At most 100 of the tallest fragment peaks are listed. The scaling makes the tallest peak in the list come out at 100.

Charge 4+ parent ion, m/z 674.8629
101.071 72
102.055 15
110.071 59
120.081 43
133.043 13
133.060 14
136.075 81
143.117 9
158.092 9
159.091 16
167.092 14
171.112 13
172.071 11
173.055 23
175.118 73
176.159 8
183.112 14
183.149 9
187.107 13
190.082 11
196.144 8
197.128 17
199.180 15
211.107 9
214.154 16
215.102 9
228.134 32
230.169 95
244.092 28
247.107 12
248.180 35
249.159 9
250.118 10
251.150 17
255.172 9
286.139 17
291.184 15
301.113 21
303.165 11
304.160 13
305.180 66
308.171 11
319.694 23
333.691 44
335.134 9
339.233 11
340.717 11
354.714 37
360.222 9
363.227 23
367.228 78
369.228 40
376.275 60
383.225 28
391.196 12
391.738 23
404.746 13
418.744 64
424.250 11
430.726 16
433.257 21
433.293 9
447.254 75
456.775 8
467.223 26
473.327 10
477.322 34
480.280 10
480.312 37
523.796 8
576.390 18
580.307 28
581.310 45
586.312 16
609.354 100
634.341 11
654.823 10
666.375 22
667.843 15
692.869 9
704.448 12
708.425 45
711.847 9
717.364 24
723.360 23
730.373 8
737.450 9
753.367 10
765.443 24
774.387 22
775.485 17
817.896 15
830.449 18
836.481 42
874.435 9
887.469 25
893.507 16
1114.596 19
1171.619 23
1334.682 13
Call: (+229.16)-HIEVQILGDQYGNILH(+57.02)LYER
Conf.: 70%
Peaks accounted for: 101.07 (imm. Q); 102.06 (imm. E); 110.07 (imm. H); 136.08 (imm. Y); 158.09 (y1-NH3); 175.12 (y1); 230.17 (intact tag); 286.14 (int LGD); 301.11 (int GDQ); 304.16 (y2); 305.18 (b3++); 335.13 (int YGN); 339.23 (a1); 354.71 (b4++); 367.23 (b1); 418.74 (b5++); 467.22 (y3); 480.31 (b2); 580.31 (y4); 586.31 (y9++); 609.35 (b3); 667.84 (y10++); 708.43 (b4); 723.36 (y11-NH3++); 774.39 (y5); 817.90 (y13++); 836.48 (b5); 874.44 (y14++); 887.47 (y6); 1114.60 (y8); 1171.62 (y9); 1334.68 (y10)

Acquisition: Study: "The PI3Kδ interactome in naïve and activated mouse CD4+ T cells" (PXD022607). Organism of origin: Mus musculus. Conditions of this sample: material: CD4+ T cell blasts; extract: streptavidin affinity purification; mixed: p110δ-AviTag vs control pull-down, unstimulated vs TCR-stimulated. The peptides result from digestion with trypsin. The instrument in this experiment was Q Exactive Plus; ions were fragmented by HCD.